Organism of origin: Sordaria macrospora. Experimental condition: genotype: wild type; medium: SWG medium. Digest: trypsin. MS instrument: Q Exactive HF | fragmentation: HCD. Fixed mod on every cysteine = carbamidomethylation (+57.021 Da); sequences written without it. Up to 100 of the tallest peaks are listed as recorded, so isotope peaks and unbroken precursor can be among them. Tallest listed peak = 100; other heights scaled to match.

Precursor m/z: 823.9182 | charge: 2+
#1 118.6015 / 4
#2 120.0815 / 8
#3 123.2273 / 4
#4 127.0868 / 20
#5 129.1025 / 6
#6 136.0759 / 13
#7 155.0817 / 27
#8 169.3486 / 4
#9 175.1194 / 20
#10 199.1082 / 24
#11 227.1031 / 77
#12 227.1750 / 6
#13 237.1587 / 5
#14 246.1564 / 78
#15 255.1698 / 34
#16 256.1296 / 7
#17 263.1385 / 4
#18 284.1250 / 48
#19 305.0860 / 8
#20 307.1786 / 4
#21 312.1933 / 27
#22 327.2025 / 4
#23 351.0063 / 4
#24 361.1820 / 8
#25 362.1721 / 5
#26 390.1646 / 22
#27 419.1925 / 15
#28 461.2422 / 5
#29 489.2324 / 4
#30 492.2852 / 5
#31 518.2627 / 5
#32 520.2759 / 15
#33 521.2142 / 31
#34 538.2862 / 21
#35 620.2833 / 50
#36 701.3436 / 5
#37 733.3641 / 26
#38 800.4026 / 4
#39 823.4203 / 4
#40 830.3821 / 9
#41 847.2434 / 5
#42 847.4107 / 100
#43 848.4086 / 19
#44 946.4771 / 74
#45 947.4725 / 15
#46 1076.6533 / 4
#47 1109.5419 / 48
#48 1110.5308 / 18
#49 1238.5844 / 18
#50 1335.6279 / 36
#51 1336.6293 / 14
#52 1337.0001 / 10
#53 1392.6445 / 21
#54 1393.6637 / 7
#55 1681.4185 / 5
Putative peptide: (fo)-LLGPEYVNLVCDAR 0.85
PTMs: formylation on the N-terminus; Calculated monoisotopic mass: 1645.8134 Da; Cleavages seen: 12 of 13; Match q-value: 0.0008; Source protein: phosphoserine transaminase (SMACR_04494, A0A8S9A163); Species: Sordaria macrospora; Precursor neutral mass: 1645.822 Da; Order taken from the database: L1-L2
Explained peaks: 127.0868 = internal-GP-CO, 136.0759 = immonium Y, 155.0817 = internal-GP, 175.1194 = y(1), 199.1082 = internal-PE-CO, 227.1031 = internal-PE, 227.1750 = a(2), 237.1587 = b(2)-H2O, 246.1564 = y(2), 255.1698 = b(2), 263.1385 = internal-YV, 284.1250 = internal-GPE, 312.1933 = b(3), 327.2025 = internal-VNL, 361.1820 = y(3), 390.1646 = internal-PEY, 489.2324 = internal-PEYV, 520.2759 = b(5)-H2O, 521.2142 = y(4), 538.2862 = b(5), 620.2833 = y(5), 701.3436 = b(6), 733.3641 = y(6), 830.3821 = y(7)-NH3, 847.4107 = y(7), 848.4086 = y(7) isotope, 946.4771 = y(8), 947.4725 = y(8) isotope, 1109.5419 = y(9), 1238.5844 = y(10), 1335.6279 = y(11), 1336.6293 = y(11) isotope, 1392.6445 = y(12)